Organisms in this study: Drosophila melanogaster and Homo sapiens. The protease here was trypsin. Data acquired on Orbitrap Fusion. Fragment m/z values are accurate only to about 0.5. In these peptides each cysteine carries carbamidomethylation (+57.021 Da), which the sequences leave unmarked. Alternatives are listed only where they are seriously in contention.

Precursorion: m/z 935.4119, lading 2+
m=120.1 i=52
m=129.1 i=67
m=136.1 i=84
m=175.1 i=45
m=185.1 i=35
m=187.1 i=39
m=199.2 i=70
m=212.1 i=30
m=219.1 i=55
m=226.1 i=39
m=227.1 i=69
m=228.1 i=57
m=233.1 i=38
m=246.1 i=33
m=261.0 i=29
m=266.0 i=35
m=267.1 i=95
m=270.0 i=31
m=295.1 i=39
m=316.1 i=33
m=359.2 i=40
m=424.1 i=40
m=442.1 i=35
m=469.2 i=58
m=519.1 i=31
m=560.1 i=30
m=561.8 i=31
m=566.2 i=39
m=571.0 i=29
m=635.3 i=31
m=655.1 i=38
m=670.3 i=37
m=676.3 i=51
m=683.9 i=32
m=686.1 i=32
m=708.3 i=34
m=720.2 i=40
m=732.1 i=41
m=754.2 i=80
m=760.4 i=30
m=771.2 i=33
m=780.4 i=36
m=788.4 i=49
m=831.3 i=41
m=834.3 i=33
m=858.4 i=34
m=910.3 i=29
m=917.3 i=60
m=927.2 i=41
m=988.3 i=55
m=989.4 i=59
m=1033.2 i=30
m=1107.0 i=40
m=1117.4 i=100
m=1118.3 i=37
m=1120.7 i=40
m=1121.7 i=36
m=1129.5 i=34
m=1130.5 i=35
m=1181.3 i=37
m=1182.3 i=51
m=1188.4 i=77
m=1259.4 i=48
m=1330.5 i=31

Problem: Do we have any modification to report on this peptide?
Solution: None.

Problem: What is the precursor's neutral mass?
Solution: The calculation (m/z − 1.00728) × 2 returns 1868.809 Da.

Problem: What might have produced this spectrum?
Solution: YMSSAAAAEAYVADYMR
Estimated probability: 99%
Alternative assignments: none found

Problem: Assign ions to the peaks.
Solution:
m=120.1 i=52 ?
m=129.1 i=67 ?
m=136.1 i=84 ?
m=175.1 i=45 y1
m=185.1 i=35 ?
m=187.1 i=39 ?
m=199.2 i=70 ?
m=212.1 i=30 ?
m=219.1 i=55 ?
m=226.1 i=39 ?
m=227.1 i=69 ?
m=228.1 i=57 ?
m=233.1 i=38 ?
m=246.1 i=33 ?
m=261.0 i=29 ?
m=266.0 i=35 ?
m=267.1 i=95 a2
m=270.0 i=31 ?
m=295.1 i=39 b2
m=316.1 i=33 ?
m=359.2 i=40 ?
m=424.1 i=40 ?
m=442.1 i=35 ?
m=469.2 i=58 y3 or b4
m=519.1 i=31 ?
m=560.1 i=30 ?
m=561.8 i=31 ?
m=566.2 i=39 ?
m=571.0 i=29 ?
m=635.3 i=31 ?
m=655.1 i=38 y5
m=670.3 i=37 ?
m=676.3 i=51 ?
m=683.9 i=32 ?
m=686.1 i=32 ?
m=708.3 i=34 ?
m=720.2 i=40 ?
m=732.1 i=41 ?
m=754.2 i=80 y6
m=760.4 i=30 ?
m=771.2 i=33 ?
m=780.4 i=36 ?
m=788.4 i=49 y15++
m=831.3 i=41 ?
m=834.3 i=33 ?
m=858.4 i=34 ?
m=910.3 i=29 ?
m=917.3 i=60 y7
m=927.2 i=41 ?
m=988.3 i=55 y8
m=989.4 i=59 ?
m=1033.2 i=30 ?
m=1107.0 i=40 ?
m=1117.4 i=100 y9
m=1118.3 i=37 y9 isotope
m=1120.7 i=40 ?
m=1121.7 i=36 ?
m=1129.5 i=34 ?
m=1130.5 i=35 ?
m=1181.3 i=37 ?
m=1182.3 i=51 ?
m=1188.4 i=77 y10
m=1259.4 i=48 y11
m=1330.5 i=31 y12

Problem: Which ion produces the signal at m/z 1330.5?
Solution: At m/z 1330.5: y12, corresponding to the last 12 residues (AAAEAYVADYMR), charge 1+.

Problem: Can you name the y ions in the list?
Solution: y1, y5, y6, y7, y8, y9, y10, y11, y12 and y15.

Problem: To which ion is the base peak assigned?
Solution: Peak m/z 1117.4 -> y9: the last 9 residues (EAYVADYMR), charge 1+.